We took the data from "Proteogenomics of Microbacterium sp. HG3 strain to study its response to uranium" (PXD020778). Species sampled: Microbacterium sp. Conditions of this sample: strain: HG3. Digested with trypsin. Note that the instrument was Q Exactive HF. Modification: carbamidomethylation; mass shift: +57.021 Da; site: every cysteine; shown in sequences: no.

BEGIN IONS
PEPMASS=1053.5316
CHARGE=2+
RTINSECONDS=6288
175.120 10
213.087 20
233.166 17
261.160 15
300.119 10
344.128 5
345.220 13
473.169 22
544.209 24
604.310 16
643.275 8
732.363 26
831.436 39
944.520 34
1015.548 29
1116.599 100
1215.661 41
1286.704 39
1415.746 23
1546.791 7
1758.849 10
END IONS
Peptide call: FLSPDMEAVTALVQSGDVAR
Probability: 0.99
Modifications: none
Theoretical neutral mass: 2105.0463 Da
Mass error: +1.1 ppm
Intensity explained: 100%
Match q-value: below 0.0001
Order not fixed by the main ion series: F1-L2, P4-D5, S15-D17, V18-A19
Peak assignments: 175.120 y1, 213.087 int(PD), 233.166 a2, 261.160 b2, 300.119 int(SPD), 344.128 int(PDM), 345.220 y3, 473.169 int(PDME), 544.209 int(PDMEA), 604.310 y6, 643.275 int(PDMEAV), 732.363 y7, 831.436 y8, 944.520 y9, 1015.548 y10, 1116.599 y11, 1215.661 y12, 1286.704 y13, 1415.746 y14, 1546.791 y15, 1758.849 y17